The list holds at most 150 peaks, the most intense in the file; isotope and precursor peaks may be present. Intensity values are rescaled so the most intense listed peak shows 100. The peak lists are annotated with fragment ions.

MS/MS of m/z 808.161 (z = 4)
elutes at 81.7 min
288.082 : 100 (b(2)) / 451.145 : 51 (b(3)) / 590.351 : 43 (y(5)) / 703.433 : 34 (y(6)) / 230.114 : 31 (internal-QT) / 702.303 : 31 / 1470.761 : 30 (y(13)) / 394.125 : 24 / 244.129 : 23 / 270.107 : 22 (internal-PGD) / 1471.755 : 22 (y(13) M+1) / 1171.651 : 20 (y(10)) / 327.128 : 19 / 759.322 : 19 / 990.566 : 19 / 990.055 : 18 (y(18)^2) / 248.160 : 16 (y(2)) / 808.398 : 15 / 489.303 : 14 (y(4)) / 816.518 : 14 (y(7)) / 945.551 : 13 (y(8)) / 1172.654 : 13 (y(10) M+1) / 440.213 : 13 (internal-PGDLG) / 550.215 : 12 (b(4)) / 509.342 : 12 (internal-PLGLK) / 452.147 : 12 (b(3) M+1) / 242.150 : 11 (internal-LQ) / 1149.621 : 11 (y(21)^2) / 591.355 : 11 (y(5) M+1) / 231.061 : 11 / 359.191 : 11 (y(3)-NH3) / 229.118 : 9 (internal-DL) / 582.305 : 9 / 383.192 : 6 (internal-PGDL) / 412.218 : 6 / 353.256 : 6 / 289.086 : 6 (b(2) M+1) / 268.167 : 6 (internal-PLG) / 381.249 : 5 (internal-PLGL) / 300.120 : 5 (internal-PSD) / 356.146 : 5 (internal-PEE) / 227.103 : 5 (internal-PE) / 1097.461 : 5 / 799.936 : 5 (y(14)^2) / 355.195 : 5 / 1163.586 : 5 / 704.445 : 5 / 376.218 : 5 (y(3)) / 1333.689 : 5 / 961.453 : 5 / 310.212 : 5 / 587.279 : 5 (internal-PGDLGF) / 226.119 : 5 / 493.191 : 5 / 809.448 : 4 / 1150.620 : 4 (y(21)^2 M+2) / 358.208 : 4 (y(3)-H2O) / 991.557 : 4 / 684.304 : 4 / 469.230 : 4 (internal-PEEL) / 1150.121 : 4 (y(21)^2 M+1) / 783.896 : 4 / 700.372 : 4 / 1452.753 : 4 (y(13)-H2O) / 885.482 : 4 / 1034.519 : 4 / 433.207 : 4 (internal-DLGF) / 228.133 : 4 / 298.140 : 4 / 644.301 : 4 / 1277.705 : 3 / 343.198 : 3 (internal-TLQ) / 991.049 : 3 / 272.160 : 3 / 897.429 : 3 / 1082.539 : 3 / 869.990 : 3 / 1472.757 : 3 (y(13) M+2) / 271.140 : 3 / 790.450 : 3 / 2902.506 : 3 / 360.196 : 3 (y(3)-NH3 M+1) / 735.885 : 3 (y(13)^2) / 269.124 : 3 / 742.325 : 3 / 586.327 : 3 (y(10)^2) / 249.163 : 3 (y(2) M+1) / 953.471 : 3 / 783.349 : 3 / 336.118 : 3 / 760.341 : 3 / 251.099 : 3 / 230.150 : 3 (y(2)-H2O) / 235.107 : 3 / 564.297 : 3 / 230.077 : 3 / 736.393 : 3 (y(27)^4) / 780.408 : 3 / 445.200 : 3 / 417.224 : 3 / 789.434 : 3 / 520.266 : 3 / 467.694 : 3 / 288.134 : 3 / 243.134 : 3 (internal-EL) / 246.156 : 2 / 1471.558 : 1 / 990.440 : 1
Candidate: [Carbamidomethyl]-DDYVPGDLGFDPLGLKPSDPEELITLQTK
Confidence in the match: 45%
Not ruled out: DD[Carbamidomethyl]YVPGDLGFDPLGLKPSDPEELITLQTK - 10%; D[Carbamidomethyl]DYVPGDLGFDPLGLKPSDPEELITLQTK - 10%
The site of the modification is ambiguous.

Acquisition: The origin of the sample is Phaeodactylum tricornutum. Enzyme used for proteolysis: trypsin. The instrument used was Q Exactive Plus.